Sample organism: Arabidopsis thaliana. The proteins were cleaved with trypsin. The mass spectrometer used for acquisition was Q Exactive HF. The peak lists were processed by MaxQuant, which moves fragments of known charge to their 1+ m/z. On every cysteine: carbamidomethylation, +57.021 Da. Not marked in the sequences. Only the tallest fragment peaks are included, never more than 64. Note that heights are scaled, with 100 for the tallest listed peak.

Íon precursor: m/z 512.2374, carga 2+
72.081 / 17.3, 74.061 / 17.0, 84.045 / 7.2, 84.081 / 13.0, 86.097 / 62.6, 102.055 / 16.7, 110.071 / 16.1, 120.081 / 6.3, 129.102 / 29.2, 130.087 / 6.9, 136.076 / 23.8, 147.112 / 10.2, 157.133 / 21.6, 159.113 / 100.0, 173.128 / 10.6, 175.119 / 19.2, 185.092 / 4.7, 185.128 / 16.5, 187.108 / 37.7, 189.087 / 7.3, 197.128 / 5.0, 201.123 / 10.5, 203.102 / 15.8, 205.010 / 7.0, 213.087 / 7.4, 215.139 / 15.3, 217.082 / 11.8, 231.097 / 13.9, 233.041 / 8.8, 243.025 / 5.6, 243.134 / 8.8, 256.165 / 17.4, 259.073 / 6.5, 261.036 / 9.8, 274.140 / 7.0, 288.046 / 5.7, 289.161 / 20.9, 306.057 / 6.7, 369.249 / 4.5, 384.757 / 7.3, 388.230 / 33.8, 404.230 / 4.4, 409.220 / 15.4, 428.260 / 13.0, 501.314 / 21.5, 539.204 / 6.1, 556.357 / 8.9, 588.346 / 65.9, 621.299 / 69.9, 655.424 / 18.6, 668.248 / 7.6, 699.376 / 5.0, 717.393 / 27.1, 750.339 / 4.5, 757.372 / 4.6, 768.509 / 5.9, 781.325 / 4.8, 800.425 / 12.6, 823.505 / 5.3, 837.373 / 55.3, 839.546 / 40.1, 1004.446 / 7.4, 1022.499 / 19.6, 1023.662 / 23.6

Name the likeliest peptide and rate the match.
SVSEPDFSR
Assignment confidence: 0.90

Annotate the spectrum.
159.113 a2; 621.299 y5; 837.373 y7; 187.108 b2; 175.119 y1; 72.081 immonium V; 102.055 immonium E; 409.220 y3; 84.045 immonium E-H2O; 274.140 b3; 120.081 immonium F; 750.339 y6

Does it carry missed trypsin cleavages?
Zero.

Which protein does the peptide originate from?
Protein transport protein SEC16A homolog (MAG5, Q9FGK9), residues 1028 to 1036 (shared; other genes: 4).